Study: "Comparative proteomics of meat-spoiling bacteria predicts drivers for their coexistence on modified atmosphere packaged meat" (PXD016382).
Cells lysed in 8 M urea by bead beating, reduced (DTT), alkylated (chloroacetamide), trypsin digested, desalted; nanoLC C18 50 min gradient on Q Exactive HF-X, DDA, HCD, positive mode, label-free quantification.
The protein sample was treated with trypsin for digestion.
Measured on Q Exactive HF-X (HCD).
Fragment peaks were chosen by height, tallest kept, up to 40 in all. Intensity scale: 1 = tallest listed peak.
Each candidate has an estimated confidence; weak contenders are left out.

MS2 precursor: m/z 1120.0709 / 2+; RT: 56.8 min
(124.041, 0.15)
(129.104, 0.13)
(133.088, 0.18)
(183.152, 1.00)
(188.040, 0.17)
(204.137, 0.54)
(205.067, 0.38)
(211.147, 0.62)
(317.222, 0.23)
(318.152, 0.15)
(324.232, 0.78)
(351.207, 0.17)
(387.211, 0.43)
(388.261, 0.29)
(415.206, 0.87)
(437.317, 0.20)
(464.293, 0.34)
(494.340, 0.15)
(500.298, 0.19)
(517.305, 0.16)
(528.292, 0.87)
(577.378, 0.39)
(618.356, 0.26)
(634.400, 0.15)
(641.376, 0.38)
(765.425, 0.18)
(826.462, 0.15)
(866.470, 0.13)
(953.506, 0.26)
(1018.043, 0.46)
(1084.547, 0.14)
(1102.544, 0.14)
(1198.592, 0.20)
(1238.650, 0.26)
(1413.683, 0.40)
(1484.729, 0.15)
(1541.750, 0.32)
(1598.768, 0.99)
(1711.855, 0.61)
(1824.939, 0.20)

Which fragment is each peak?
204.137 -> y2, 317.222 -> y3, 388.261 -> y4, 517.305 -> y5, 618.356 -> y6, 765.425 -> y7, 866.470 -> y8, 953.506 -> y9, 1084.547 -> y10, 1198.592 -> y11, 1413.683 -> y13, 1484.729 -> y14, 1541.750 -> y15, 1598.768 -> y16, 1711.855 -> y17, 1824.939 -> y18, 1018.043 -> y20++, 205.067 -> b2, 415.206 -> b4, 528.292 -> b5, 641.376 -> b6, 826.462 -> b9, 129.104 -> y1-H2O, 351.207 -> b4-CH4SO, 464.293 -> b5-CH4SO, 577.378 -> b6-CH4SO, 634.400 -> b7-CH4SO, 387.211 -> a4, 500.298 -> a5, 183.152 -> internal PI-CO, 211.147 -> internal PI, 324.232 -> internal PII, 437.317 -> internal PIIL, 494.340 -> internal PIILG

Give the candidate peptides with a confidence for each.
  GM[+15.9949]PIILGGASQNMSTFTEAIGK (confidence 99%)